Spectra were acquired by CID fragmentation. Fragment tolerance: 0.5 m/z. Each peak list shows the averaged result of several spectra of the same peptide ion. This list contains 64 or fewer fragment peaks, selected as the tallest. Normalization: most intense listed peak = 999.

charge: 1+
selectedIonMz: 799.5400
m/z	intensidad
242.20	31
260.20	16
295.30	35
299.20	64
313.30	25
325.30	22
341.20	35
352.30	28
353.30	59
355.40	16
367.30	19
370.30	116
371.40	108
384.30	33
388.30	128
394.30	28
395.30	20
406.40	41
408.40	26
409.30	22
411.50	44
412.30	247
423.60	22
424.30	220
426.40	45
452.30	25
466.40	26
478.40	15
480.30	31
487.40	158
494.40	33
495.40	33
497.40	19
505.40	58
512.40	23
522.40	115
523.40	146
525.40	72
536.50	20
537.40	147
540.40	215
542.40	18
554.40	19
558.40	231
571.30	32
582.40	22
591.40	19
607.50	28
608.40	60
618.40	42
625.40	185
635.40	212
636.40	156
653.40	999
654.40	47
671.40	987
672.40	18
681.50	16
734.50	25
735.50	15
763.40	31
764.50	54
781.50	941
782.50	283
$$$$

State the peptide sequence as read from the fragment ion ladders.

Precursor m/z 799.5400, charge 1+, neutral mass 798.533 Da.

y series, C-terminal residue first, counted from water plus a proton (19.018):
y 388.30: +369.28 = residues not identified by this step
y 487.40: +99.10 = V
y 558.40: +71.00 = A
y 671.40: +113.00 = L/I
Between the last y ion and the whole peptide (MH+): 128.14 = K/Q

b series read N-terminus first; origin at a proton (1.007):
b 412.30: +411.29 = residues not identified by this step
b 540.40: +128.10 = K/Q
b 653.40: +113.00 = L/I
From the final b ion to the whole peptide (MH+ minus water): 128.13 = K/Q

Matched to KLAVQLK, 798.533 Da calc. Note that the steps do not separate L from I or K from Q.

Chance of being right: 99%
Identified fragments: 370.30 [y3-H2O], 388.30 [y3], 412.30 [b4], 487.40 [y4], 522.40 [b5-H2O], 540.40 [b5], 558.40 [y5], 625.40 [a6], 635.40 [b6-H2O], 653.40 [b6], 654.40 [b6 iso1], 671.40 [y6], 672.40 [y6 iso1], 781.50 [prec-H2O]